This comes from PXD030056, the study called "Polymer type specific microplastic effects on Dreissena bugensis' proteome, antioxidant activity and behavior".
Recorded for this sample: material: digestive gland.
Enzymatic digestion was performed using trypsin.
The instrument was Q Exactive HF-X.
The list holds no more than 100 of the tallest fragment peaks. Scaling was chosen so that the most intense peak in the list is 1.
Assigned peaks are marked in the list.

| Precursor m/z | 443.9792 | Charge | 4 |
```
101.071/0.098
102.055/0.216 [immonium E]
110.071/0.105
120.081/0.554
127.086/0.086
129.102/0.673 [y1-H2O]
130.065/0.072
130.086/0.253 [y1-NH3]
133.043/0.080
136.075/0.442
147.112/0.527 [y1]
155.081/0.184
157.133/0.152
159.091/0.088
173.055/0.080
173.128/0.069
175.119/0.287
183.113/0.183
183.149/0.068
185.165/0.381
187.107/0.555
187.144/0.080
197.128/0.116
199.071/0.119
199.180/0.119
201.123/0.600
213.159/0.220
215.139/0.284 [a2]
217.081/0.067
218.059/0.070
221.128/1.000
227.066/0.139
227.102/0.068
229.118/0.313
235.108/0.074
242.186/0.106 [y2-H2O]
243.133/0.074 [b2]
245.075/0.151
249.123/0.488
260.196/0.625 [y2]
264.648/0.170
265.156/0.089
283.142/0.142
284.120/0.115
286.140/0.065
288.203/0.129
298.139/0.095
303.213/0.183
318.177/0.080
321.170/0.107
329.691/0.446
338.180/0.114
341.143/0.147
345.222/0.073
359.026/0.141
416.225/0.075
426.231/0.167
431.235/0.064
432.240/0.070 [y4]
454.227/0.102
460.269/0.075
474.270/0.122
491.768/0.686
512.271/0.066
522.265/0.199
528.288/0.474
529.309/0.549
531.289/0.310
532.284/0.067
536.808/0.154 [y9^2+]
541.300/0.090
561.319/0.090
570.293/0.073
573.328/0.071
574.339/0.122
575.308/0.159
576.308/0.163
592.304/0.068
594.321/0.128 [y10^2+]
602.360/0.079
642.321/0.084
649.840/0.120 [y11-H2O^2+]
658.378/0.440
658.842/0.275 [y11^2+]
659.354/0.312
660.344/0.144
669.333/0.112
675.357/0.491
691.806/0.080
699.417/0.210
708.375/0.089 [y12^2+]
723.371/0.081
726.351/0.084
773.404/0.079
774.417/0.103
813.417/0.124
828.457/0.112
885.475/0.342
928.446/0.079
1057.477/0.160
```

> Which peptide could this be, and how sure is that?
1. IEDVEDERKNLGDLK, 99%

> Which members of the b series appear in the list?
b2.

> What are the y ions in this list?
y1, y2, y4, y9, y10, y11 and y12.